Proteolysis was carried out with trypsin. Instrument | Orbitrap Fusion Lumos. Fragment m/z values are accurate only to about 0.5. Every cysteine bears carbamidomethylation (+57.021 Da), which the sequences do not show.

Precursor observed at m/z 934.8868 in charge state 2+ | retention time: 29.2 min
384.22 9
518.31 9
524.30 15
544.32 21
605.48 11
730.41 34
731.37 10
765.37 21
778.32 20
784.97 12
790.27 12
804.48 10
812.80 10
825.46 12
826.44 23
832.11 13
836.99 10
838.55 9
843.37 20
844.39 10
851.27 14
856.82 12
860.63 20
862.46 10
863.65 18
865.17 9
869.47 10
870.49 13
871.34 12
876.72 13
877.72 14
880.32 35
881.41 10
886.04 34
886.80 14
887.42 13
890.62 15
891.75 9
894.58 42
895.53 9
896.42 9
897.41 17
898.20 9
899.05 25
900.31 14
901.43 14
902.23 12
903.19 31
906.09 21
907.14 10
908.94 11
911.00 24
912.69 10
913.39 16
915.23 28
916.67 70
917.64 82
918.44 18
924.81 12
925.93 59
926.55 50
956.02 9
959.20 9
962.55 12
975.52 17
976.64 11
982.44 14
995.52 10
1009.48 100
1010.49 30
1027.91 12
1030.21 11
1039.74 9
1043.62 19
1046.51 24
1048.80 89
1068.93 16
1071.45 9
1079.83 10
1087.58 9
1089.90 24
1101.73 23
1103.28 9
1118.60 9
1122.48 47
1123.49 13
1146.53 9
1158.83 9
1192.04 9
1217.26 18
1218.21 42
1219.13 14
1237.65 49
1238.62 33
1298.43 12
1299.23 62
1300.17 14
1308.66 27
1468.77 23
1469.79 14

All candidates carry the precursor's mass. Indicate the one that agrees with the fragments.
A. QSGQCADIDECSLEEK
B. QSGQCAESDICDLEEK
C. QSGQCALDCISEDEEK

Candidate A, QSGQCADIDECSLEEK. In terms of matched b and y ions, the counts are 12 for A, 6 for B and 6 for C.

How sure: almost certain, 99%
Peaks accounted for: b4-NH3 at 384.22, y4 at 518.31, b5-NH3 at 544.32, y5 at 605.48, b7-NH3 at 730.41, b7-NH3 iso1 at 731.37, y6 at 765.37, b8-NH3 at 843.37, b8-NH3 iso1 at 844.39, y7 at 894.58, y7 iso1 at 895.53, prec-H2O^2 at 925.93, b9 at 975.52, b9 iso1 at 976.64, y8 at 1009.48, y8 iso1 at 1010.49, y9 at 1122.48, y9 iso1 at 1123.49, y10 at 1237.65, y10 iso1 at 1238.62, y11 at 1308.66, y12 at 1468.77, y12 iso1 at 1469.79